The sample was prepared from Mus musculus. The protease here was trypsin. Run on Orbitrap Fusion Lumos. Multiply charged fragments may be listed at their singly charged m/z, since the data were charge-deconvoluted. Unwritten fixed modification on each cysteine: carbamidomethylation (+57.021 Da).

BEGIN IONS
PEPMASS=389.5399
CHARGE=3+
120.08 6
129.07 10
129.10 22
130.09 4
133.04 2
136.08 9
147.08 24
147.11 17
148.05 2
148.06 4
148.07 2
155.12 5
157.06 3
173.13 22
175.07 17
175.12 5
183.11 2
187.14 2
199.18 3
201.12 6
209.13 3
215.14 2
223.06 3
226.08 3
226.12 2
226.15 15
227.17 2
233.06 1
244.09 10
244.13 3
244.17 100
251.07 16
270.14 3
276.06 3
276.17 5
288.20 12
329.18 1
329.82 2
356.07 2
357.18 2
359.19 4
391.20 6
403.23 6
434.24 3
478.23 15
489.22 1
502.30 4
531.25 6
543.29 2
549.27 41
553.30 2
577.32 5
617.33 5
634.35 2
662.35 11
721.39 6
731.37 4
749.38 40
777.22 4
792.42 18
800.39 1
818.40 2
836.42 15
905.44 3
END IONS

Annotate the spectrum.
120.08 = Imm-F; 129.10 = y1-H2O; 130.09 = y1-NH3; 147.08 = a2; 147.11 = y1; 157.06 = b2-H2O; 175.07 = b2; 226.15 = y2-H2O; 244.09 = b3-H2O; 244.17 = y2; 357.18 = b4-H2O; 359.19 = y3; 391.20 = int(FKD); 434.24 = int(ASFK); 478.23 = int(SFKD); 617.33 = y5-NH3; 634.35 = y5; 721.39 = y6; 792.42 = y7; 905.44 = b9-H2O

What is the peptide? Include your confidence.
SSSIASFKDPK
Estimated confidence: firm